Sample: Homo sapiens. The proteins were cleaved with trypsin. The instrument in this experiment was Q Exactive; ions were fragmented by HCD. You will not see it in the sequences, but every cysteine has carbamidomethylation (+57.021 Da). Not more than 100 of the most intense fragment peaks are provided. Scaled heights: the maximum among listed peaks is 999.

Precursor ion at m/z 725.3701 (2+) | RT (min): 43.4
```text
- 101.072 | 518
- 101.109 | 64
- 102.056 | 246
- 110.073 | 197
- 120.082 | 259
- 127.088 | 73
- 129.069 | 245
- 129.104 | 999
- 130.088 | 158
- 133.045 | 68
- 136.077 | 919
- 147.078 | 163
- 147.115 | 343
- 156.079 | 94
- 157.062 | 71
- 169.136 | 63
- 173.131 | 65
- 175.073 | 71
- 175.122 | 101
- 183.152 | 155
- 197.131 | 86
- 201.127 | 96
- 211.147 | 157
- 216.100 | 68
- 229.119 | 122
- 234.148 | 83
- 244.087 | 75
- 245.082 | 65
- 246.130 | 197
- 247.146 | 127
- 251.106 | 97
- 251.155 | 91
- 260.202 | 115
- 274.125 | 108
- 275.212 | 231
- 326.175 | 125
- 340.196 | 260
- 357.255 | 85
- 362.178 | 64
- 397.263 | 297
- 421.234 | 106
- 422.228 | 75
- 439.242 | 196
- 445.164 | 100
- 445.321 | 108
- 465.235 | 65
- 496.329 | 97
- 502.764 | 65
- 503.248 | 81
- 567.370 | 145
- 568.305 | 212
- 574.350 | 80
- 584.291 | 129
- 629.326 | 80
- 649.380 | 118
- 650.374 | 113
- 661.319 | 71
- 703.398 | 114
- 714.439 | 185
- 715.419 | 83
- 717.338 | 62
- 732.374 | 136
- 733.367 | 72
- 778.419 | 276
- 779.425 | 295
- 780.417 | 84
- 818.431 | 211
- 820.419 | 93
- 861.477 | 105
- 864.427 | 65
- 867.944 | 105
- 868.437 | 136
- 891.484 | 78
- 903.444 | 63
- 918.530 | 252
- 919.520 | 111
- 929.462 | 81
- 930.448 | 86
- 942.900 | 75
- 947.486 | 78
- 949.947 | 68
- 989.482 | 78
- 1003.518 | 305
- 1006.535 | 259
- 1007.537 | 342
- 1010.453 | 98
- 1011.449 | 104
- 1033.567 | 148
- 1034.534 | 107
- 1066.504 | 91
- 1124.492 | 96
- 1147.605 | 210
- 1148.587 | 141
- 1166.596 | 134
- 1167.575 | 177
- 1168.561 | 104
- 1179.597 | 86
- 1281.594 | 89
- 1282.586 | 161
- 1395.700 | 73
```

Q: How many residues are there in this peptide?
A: The peptide is 13 residues long.

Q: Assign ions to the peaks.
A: 147.115 is y1, 260.202 is y2, 397.263 is y3, 496.329 is y4, 567.370 is y5, 714.439 is y6, 918.530 is y8, 1033.567 is y9, 1147.605 is y10, 175.073 is b2, 129.104 is y1-H2O, 130.088 is y1-NH3, 629.326 is y11-H2O^2, 157.062 is b2-H2O, 147.078 is a2, 101.072 is Q immonium, 101.109 is K immonium, 110.073 is H immonium, 120.082 is F immonium

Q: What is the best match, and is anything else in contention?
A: SSQNDGFFAVHLK
Confidence in the match: 0.99